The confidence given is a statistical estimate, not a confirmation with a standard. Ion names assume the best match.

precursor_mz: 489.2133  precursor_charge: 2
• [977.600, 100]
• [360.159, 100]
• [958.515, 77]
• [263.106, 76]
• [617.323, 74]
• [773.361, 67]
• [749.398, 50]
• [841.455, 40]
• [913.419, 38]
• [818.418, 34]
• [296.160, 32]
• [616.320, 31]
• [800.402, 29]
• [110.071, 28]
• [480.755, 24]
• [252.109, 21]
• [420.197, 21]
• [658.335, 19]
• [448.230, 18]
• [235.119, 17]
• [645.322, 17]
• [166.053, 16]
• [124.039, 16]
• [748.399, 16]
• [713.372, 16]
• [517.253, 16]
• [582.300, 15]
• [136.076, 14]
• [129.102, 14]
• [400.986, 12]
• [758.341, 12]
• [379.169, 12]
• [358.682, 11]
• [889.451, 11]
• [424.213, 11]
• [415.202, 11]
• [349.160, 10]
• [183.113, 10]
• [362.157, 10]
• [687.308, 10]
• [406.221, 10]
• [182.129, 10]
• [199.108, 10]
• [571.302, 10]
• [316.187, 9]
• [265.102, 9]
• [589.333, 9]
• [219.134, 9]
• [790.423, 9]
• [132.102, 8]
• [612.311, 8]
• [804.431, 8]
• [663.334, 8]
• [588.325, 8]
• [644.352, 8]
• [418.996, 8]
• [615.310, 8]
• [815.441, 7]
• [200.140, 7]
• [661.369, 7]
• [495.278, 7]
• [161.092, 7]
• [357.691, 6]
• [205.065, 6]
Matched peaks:
m/z 205.07: b2
m/z 379.17: b7 2+
m/z 415.20: y4
m/z 571.30: y5
m/z 658.34: y6
m/z 773.36: y7
Top candidate: GM(+15.99)DSRPPMA
Match probability: 90%
Not ruled out: nothing close
Mods: oxidation on M2
Monoisotopic mass: 976.4106 Da
Mass error: +1.4 ppm
Explained intensity: 9%
Bonds covered: 5 of 8
From protein: Dual specificity mitogen-activated protein kinase kinase 1 (MAP2K1, Q02750)
Protein's organism: Homo sapiens
Neutral mass: 976.412 Da
Order taken from the database: G1-M2, M8-A9
Probable second peptide in the scan: VPHNPAPPM(+15.99) (2+, m/z 488.24): y1 166.05, y2 263.11, y3 360.16, b4 448.23, b6 616.32, b7 713.37

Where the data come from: The sample comes from Homo sapiens. Conditions of this sample: material: primary tumor tissue (colon); clinical group: colorectal adenocarcinoma; extract: HLA class I peptides (W6/32 immunoprecipitation). Which protease was used? None; the peptides were measured undigested. The experiment used Orbitrap Ascend as its mass spectrometer.